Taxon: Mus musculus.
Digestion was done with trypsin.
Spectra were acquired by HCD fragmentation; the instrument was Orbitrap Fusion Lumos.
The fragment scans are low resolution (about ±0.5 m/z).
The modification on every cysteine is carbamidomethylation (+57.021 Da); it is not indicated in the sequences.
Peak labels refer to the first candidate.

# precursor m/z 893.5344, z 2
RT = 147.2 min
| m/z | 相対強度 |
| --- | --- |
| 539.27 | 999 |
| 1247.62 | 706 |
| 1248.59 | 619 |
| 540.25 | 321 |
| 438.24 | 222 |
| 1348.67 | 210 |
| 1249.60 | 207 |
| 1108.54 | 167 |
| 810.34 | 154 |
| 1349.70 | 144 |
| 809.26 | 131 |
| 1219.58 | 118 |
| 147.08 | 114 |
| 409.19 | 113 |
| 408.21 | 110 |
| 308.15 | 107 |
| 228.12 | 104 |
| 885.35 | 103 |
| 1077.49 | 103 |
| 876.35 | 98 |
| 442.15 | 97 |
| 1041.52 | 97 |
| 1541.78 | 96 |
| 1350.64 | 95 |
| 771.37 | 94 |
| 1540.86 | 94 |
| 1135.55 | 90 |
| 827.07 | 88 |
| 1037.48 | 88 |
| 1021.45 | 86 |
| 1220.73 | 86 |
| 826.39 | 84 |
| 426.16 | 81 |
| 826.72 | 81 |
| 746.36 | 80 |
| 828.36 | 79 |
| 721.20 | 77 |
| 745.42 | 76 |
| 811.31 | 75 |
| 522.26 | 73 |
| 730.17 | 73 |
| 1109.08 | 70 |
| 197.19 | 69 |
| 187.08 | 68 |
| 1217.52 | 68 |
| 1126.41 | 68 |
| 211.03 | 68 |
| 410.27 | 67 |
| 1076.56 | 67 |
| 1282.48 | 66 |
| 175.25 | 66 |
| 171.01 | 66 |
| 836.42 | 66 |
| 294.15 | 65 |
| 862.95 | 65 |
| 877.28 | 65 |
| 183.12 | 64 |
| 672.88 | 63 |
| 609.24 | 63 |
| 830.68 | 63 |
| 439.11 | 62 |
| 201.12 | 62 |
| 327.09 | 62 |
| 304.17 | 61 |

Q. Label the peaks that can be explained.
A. y4 (442.15) | y5 +P (539.27) | y9 (1041.52) | y12 +PPI (1348.67) | b2 +KV (228.12) | b4 +PI (438.24) | b7 +PPI (745.42) | b11 (1247.62) | b12^2 +P (672.88) | b14 +PV (1540.86) | y3-18 (327.09) | y5-17 (522.26) | b2-17 (211.03) | b3-17 (308.15) | b4+i (439.11) | y5+i (540.25) | b11+i (1248.59) | y12+i (1349.70)

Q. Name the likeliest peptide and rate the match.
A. {"KVPIPPIPEYLPPVNL": "very likely"}

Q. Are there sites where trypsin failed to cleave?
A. 1: after K1.

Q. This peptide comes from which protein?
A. Developmental pluripotency-associated protein 4 (Dppa4, Q8CCG4), residues 68 to 83.